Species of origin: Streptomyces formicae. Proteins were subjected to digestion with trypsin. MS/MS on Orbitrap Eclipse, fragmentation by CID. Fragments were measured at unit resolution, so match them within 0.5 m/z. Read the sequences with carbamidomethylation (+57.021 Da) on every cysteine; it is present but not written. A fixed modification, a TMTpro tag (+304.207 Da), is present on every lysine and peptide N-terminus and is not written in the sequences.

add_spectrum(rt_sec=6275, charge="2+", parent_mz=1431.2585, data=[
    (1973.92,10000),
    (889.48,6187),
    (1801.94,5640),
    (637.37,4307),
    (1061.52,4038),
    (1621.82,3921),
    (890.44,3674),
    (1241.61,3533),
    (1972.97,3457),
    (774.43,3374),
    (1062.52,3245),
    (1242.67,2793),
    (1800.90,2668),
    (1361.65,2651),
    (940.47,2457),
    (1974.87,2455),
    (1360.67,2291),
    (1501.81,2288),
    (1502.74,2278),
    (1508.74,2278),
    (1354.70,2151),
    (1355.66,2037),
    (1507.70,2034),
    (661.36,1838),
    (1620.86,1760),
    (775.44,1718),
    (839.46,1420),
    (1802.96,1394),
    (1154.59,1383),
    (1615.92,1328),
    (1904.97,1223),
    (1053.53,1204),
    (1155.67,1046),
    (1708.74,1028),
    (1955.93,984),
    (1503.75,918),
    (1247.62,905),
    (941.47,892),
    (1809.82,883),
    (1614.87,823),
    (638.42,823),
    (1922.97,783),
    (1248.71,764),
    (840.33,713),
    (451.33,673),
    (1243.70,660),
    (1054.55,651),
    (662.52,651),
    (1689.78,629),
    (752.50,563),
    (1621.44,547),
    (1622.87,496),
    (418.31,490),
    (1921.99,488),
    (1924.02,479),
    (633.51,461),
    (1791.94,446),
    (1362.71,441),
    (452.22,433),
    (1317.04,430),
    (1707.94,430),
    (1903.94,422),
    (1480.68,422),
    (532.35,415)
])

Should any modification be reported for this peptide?
No.

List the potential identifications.
INEIDGDWLFLSTLTSDGEK - high, 99%

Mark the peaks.
451.33: y1, 637.37: y3, 752.50: y4, 839.46: y5, 940.47: y6, 1053.53: y7, 1154.59: y8, 1241.61: y9, 1354.70: y10, 1501.81: y11, 1614.87: y12, 1800.90: y13, 1972.97: y15, 418.31: b1, 532.35: b2, 661.36: b3, 774.43: b4, 889.48: b5, 1061.52: b7, 1247.62: b8, 1360.67: b9, 1507.70: b10, 1620.86: b11, 1707.94: b12, 1921.99: b14, 1955.93: y15-NH3, 1689.78: b12-H2O, 1791.94: b13-NH3, 1903.94: b14-H2O, 1904.97: b14-NH3, 633.51: a3, 638.42: y3 iso1, 662.52: b3 iso1, 775.44: b4 iso1, 840.33: y5 iso1, 890.44: b5 iso1, 941.47: y6 iso1, 1054.55: y7 iso1, 1062.52: b7 iso1, 1155.67: y8 iso1, 1242.67: y9 iso1, 1248.71: b8 iso1, 1355.66: y10 iso1, 1502.74: y11 iso1, 1508.74: b10 iso1

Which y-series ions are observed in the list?
y1, y3, y4, y5, y6, y7, y8, y9, y10, y11, y12, y13 and y15.